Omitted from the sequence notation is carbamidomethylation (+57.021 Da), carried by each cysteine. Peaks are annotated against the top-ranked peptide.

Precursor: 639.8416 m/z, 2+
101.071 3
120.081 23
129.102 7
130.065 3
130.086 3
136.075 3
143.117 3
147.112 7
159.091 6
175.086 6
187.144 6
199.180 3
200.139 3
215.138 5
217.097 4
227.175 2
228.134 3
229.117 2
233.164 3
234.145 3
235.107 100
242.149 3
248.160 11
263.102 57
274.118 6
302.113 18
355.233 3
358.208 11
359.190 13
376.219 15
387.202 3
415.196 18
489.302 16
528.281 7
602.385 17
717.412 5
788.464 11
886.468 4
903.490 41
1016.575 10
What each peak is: 101.07: immonium Q; 120.08: immonium F; 129.10: y1-H2O; 130.09: y1-NH3; 147.11: y1; 159.09: immonium W; 199.18: int(LI-CO); 227.18: int(LI); 229.12: int(IN(deam)); 235.11: a2; 242.15: int(IQ); 248.16: y2; 263.10: b2; 274.12: int(N(deam)W-CO); 302.11: int(N(deam)W); 355.23: int(LIQ); 358.21: y3-H2O; 359.19: y3-NH3; 376.22: y3; 415.20: int(IN(deam)W); 489.30: y4; 528.28: int(IN(deam)WL); 602.39: y5; 788.46: y6; 886.47: y7-NH3; 903.49: y7; 1016.58: y8
Candidate: DFIN(deam)WLIQTK, probability 99%
Mods: deamidation on N4
Chemical formula: C61H91N13O17
Error: +2.4 ppm
Protein match: Pro-glucagon (Gcg, P55095)
Precursor neutral mass: 1277.669 Da
Residues whose order the peaks leave open: D1-F2

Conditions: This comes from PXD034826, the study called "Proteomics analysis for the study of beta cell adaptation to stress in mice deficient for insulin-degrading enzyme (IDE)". Sample source (organism): Mus musculus. Recorded for this sample: strain: NOD; material: pancreatic islets. The proteins underwent trypsin digestion. MS instrument: timsTOF. Fragments with a clear isotope pattern were recalculated as singly charged ions.